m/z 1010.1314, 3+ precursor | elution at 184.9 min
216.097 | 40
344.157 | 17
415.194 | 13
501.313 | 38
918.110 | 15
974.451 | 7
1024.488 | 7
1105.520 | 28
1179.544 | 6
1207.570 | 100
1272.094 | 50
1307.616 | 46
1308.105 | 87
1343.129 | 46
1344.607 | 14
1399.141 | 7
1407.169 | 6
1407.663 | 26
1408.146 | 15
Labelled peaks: 501.31 -> y5 | 974.45 -> y17++ | 1105.52 -> y19++ | 1207.57 -> y21++ | 1272.09 -> y22++ | 1307.62 -> y23++ | 1343.13 -> y24++ | 1407.17 -> y25++ | 216.10 -> b2 | 344.16 -> b3 | 415.19 -> b4
Interpretation: SQQAAEGFYVLDEC(+57.02)ELRDTAEDGGIVR - 90%
Error: -5.2 ppm | Bond coverage: 8 of 26 | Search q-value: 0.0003 | Protein: Recombination-associated protein RdgC (rdgC, Q88M72) | Protein positions: 182-208 | Observed mass: 3027.372 Da

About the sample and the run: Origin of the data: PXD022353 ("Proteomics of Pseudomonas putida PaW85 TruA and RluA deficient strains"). This one is from Pseudomonas putida KT2440. Recorded for this sample: strain: PaW85 (KT2440 isogenic); material: whole cells; genotype: wild type; medium: M9 glucose + casamino acids; time: mid-log phase. Proteins were proteolysed with trypsin. Which instrument? LTQ Orbitrap XL.